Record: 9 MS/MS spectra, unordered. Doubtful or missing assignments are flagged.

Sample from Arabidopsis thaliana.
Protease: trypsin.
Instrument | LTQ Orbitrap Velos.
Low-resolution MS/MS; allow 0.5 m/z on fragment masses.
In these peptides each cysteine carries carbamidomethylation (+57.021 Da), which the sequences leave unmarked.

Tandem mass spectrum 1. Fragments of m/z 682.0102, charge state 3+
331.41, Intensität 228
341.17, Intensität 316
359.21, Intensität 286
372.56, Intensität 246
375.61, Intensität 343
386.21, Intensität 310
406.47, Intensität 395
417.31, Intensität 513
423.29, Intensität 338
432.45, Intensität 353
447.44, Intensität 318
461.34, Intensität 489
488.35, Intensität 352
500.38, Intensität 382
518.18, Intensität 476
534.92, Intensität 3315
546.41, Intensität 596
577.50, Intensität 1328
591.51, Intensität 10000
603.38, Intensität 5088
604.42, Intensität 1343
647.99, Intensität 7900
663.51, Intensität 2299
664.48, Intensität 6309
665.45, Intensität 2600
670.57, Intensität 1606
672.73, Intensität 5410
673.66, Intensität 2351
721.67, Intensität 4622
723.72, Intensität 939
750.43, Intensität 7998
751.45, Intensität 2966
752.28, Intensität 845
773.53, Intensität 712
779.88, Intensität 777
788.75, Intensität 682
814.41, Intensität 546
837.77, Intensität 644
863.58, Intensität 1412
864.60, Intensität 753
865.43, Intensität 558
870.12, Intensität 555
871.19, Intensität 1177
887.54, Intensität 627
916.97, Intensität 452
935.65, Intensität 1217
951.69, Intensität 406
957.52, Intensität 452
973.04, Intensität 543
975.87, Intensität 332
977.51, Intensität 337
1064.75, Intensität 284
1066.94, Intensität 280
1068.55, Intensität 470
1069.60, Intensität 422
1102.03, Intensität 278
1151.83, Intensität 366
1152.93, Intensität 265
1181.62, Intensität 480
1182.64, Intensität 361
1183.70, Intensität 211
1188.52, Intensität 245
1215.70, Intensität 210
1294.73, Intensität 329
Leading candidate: DEQILHNAM[+15.9949]ILFGEIER
Confidence: 0.98
Could also be: n/a
Intensity explained: 60%
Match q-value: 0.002
Cleavage: one end was not made by the enzyme
Peak labels:
591.51: b10++
750.43: y6
647.99: b11++
603.38: y5
721.67: b12++
534.92: b9++
751.45: y6 isotope
863.58: y7
604.42: y5 isotope
935.65: b16++
871.19: b15++
723.72: y12++
779.88: y13++
864.60: y7 isotope
546.41: y4
814.41: b14++
417.31: y3
461.34: b8++
1181.62: b10
1068.55: b9
1182.64: b10 isotope
1294.73: b11

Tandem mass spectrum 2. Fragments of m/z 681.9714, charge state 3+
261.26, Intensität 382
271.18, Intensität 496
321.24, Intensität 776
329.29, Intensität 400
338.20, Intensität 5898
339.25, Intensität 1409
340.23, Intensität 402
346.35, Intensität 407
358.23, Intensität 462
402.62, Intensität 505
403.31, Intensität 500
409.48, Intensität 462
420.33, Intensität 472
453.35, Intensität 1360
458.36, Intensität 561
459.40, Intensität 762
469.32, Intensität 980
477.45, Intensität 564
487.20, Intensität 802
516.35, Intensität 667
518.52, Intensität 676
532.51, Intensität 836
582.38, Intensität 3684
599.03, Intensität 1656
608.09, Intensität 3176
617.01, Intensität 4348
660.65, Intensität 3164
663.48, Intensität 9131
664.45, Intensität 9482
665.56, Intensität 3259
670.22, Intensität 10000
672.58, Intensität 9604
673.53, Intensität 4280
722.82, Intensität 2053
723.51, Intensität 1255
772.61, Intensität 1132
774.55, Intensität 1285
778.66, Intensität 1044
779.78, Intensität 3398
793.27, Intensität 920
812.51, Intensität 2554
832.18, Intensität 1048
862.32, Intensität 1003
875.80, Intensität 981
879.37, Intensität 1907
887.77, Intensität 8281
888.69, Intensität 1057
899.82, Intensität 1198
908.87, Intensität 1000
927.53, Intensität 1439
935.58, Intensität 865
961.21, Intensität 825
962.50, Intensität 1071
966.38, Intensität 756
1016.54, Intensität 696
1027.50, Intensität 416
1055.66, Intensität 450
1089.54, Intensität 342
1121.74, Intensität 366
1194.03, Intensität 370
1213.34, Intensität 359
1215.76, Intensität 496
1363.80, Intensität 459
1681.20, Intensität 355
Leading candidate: [+42.0106]-LDSELKNM[+15.9949]QDMVEDYR
Confidence: 0.85
Could also be: n/a
Intensity explained: 53%
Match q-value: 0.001
Species: Homo sapiens
Peak labels:
664.45: y5-NH3
663.48: y5-H2O
887.77: y14++
338.20: y2
617.01: b10++
582.38: y4
779.78: y12++
665.56: y5-NH3 isotope
608.09: b10-H2O++
812.51: y6
722.82: y11++ or b12-H2O++
927.53: y7
453.35: y3
469.32: b4-H2O
935.58: b15++
487.20: b4
321.24: y2-NH3
459.40: a4
271.18: b2
358.23: b3
1363.80: b11
1055.66: y8

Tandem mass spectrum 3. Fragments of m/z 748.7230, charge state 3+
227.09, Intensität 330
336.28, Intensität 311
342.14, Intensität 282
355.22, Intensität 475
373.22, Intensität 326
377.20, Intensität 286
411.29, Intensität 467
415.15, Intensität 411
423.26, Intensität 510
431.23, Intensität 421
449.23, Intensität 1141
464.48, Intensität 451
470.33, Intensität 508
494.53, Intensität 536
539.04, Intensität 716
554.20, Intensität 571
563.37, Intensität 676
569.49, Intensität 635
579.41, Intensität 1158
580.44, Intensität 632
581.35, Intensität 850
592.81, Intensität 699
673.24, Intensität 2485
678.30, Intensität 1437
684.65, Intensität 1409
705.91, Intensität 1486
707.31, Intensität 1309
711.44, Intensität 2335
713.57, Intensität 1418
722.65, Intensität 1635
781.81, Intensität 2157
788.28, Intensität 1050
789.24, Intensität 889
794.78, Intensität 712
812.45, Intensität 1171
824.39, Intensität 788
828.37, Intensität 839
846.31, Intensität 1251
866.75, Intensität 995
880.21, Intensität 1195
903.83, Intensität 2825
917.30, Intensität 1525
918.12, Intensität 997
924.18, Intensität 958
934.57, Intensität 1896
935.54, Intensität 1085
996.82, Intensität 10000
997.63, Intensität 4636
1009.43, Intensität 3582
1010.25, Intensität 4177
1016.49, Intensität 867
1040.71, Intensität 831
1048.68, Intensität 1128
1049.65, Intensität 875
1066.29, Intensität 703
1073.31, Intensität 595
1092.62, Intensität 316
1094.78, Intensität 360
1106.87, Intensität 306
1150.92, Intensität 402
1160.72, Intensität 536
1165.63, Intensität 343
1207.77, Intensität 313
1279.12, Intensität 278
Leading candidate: no peptide assigned

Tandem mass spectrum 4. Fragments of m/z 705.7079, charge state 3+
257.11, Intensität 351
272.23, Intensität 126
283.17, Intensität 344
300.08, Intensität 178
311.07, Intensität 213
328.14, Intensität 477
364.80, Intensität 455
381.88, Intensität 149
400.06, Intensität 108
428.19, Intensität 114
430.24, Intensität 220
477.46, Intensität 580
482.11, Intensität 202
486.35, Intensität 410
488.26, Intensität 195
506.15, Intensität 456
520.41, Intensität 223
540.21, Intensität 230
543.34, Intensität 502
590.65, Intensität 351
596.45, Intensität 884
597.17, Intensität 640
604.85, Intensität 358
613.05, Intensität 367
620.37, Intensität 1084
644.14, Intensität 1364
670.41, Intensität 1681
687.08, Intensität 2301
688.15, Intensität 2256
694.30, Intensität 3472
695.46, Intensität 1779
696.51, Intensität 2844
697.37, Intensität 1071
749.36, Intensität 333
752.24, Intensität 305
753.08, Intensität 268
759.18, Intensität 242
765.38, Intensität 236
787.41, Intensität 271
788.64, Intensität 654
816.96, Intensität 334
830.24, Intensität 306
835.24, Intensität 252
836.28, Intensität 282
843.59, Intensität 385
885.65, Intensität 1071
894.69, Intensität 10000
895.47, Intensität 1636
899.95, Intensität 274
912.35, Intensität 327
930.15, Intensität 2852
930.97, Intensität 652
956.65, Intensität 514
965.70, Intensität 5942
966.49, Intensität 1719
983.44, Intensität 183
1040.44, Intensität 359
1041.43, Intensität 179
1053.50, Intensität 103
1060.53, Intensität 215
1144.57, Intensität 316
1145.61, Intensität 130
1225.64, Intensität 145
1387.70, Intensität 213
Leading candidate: GQAAPDFTLKDQN[+0.9840]GKPVSLK
Confidence: 0.98
Could also be: n/a
Intensity explained: 57%
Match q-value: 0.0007
Peak labels:
894.69: y16++
965.70: y18++
694.30: b13++
930.15: y17++
687.08: y19+++ or b7
670.41: b7-NH3
644.14: y18+++
620.37: y17+++
543.34: y5
328.14: b4
364.80: y7++
486.35: y9++
843.59: y8
257.11: b3
1144.57: b11
540.21: b6
1387.70: b13
311.07: b4-NH3
1145.61: b11 isotope

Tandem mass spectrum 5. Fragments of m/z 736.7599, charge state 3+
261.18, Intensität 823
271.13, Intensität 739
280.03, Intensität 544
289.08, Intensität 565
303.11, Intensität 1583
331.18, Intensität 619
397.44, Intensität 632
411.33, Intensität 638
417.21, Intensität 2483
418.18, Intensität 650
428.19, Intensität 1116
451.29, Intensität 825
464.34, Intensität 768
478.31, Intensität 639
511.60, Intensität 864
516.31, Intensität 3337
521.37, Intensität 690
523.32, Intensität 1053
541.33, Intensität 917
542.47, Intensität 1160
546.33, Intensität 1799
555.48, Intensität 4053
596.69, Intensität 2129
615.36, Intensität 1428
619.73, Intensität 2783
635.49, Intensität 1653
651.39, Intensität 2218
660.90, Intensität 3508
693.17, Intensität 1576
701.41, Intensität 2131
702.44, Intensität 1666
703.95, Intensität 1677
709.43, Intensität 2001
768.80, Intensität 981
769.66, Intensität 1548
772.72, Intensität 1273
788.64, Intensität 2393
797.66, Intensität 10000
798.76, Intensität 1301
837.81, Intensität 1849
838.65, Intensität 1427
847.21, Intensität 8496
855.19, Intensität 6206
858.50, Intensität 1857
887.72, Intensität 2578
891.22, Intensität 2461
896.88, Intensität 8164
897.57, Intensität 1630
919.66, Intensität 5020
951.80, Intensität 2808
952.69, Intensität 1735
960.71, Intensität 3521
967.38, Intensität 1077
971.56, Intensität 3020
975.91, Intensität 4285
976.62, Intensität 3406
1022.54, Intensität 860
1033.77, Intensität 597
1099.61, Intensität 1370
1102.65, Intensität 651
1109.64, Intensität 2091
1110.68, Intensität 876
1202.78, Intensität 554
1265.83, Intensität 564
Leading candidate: [+42.0106]-VFQVVGDALKPALDTALPIAK
Confidence: 0.90
Could also be: n/a
Intensity explained: 52%
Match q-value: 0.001
Peak labels:
797.66: y16++
847.21: y17++
896.88: y18++
555.48: y11++
960.71: y19++
516.31: b4
971.56: b9
619.73: y12++
887.72: y18-H2O++
417.21: b3
891.22: b17++
788.64: y16-H2O++
1109.64: y11
858.50: b8
546.33: y11-H2O++
615.36: b5
1099.61: b10
428.19: y4
523.32: y5-H2O
541.33: y5 or b10-H2O++
1110.68: y11 isotope
451.29: y13+++
261.18: a2
418.18: b3 isotope
411.33: y4-NH3
331.18: y3
289.08: b2

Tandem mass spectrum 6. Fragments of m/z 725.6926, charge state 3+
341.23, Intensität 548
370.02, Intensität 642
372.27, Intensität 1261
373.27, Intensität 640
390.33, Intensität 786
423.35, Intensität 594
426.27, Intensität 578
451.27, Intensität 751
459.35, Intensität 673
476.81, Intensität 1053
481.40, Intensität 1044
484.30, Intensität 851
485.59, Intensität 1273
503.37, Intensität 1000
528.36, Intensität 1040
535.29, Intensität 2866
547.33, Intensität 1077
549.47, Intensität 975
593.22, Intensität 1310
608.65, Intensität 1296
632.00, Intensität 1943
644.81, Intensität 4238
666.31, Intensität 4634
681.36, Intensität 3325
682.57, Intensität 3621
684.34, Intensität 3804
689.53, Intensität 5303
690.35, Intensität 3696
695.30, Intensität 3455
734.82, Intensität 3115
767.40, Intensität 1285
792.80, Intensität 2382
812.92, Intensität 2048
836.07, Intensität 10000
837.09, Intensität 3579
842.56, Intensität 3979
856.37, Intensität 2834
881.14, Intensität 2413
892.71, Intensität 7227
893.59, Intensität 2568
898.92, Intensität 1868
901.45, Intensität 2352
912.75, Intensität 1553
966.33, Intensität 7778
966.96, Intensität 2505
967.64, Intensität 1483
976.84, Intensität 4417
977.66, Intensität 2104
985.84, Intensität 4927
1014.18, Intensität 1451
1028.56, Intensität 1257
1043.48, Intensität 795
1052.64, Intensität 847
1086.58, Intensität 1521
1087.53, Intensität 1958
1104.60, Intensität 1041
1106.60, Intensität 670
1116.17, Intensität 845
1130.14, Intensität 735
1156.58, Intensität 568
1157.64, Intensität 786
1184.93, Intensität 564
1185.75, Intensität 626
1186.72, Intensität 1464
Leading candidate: ELFLSDHFDVQSAHTIEGK selected as M+2
Confidence: 0.99
Could also be: n/a
Intensity explained: 48%
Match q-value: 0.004
Peak labels:
836.07: y15++
966.33: y17++
892.71: y16++
985.84: b17++
666.31: b11++ or y12++
644.81: y17+++
842.56: y8
684.34: y6
734.82: y13++
535.29: y10++
792.80: y14++
1086.58: b9-H2O
1014.18: b18++
593.22: y11++
372.27: b3-H2O
547.33: y5
1104.60: b9
503.37: b4
1052.64: y10-NH3
390.33: b3
1185.75: b10-H2O
1184.93: y11

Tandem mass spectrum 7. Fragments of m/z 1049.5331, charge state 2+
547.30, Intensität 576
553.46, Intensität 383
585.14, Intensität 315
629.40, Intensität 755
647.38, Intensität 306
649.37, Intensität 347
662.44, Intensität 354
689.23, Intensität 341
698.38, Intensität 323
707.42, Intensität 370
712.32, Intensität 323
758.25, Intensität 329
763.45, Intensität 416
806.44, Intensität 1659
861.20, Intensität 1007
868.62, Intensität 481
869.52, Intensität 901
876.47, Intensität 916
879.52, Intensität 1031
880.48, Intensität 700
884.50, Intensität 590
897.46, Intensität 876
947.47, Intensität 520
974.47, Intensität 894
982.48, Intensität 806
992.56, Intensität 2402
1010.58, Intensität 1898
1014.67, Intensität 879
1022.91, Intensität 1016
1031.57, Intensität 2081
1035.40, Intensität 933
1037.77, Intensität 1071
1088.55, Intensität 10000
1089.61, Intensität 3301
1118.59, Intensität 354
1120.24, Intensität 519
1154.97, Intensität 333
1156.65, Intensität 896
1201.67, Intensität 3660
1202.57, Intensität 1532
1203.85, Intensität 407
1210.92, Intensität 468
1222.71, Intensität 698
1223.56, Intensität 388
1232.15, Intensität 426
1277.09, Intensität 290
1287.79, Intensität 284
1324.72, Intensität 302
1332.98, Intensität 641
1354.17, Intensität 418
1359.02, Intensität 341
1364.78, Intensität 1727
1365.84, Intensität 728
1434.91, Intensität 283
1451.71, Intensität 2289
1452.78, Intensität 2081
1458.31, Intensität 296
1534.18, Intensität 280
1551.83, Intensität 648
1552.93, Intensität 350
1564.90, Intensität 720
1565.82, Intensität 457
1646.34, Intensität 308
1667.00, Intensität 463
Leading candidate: [+27.9949]-KFETLSYLPDLTDSELAK
Confidence: 0.40
Could also be: KFET[+27.9949]LSYLPDLTDSELAK, probability 0.30; K[+27.9949]FETLSYLPDLTDSELAK, probability 0.15
Localization is not certain.
Peak labels (best match):
1088.55: y10
1201.67: y11
1089.61: y10 isotope
992.56: b8-H2O
1451.71: y13
1452.78: y13 isotope
1010.58: b8
1364.78: y12
1202.57: y11 isotope
879.52: b7-H2O
876.47: y8
869.52: a7
974.47: y9-NH3
897.46: b7
982.48: a8
629.40: b5-H2O
1365.84: y12 isotope
1564.90: y14
1222.71: b10
1551.83: b13
547.30: y5
1565.82: y14 isotope
763.45: y7
1223.56: b10 isotope
662.44: y6
1552.93: b13 isotope
647.38: b5

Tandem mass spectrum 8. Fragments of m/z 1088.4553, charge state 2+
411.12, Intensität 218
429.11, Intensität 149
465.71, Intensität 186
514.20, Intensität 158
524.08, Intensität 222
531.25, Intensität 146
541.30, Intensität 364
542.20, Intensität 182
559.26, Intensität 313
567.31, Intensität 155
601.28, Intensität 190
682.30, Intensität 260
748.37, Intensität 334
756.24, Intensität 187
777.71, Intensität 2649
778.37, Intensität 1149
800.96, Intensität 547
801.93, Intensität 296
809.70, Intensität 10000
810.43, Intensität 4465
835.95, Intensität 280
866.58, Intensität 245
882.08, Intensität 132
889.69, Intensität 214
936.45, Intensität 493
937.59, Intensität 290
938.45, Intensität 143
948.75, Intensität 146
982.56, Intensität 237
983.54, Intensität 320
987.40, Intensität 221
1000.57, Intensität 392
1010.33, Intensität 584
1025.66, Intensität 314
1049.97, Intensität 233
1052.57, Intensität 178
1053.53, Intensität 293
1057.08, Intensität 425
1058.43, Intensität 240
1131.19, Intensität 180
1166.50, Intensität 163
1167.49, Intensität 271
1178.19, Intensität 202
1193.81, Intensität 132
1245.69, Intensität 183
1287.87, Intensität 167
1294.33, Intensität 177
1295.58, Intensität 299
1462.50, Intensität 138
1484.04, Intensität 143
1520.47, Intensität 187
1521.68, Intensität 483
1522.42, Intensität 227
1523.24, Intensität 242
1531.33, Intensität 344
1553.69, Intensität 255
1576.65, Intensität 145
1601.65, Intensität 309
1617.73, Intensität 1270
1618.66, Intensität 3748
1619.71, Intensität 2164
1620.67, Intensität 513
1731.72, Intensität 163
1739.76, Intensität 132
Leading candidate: SNDELPPEQDDTSFYSGM[+15.9949]K
Confidence: 0.90
Could also be: n/a
Intensity explained: 36%
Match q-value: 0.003
Cleavage: one end was not made by the enzyme
Peak labels:
809.70: y14++
1617.73: y14
1010.33: b9
936.45: y8
541.30: b5-H2O
748.37: y6
559.26: b5
937.59: y8 isotope
982.56: a9
601.28: y5
429.11: b4-NH3

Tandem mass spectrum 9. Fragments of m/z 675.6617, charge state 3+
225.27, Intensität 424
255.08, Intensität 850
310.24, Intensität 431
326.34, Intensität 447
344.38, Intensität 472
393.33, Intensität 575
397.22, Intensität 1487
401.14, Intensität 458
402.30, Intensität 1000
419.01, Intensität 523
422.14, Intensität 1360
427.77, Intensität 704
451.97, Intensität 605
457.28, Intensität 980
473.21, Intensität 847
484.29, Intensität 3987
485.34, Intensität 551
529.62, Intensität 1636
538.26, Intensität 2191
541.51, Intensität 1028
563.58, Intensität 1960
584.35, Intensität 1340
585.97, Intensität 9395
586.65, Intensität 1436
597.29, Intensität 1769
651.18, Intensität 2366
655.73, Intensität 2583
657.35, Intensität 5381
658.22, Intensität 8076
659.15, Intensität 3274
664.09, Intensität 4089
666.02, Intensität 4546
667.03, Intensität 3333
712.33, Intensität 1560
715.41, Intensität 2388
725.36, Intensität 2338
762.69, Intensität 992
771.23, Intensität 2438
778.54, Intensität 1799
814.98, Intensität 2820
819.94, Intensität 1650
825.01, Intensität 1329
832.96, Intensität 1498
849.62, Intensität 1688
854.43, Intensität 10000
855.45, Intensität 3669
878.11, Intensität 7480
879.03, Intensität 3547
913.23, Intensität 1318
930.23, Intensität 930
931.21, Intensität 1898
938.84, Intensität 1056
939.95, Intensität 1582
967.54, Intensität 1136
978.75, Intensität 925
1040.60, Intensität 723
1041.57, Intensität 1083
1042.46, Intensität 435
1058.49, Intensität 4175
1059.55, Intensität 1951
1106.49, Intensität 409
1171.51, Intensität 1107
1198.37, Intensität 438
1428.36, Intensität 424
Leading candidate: ELTT[+27.9949]EIDNNIEQISSYK
Confidence: 0.45
Could also be: [+27.9949]-ELTTEIDNNIEQISSYK, probability 0.20; ELT[+27.9949]TEIDNNIEQISSYK, probability 0.20
Localization is not certain.
Species: Homo sapiens
Peak labels (best match):
854.43: y7
1058.49: b9
484.29: y4
855.45: y7 isotope
814.98: b14++
655.73: y11++
771.23: b13++
715.41: b6
651.18: b11++
725.36: y6
1059.55: b9 isotope
931.21: b16-H2O++
597.29: y5
849.62: b15-H2O++
529.62: b9++
712.33: y12++
397.22: y3
586.65: b10++
584.35: b5-H2O
967.54: y8
1171.51: b10
541.51: y9++
473.21: b4
1040.60: b9-H2O
427.77: y7++
485.34: y4 isotope
344.38: b3
310.24: y2
225.27: b2-H2O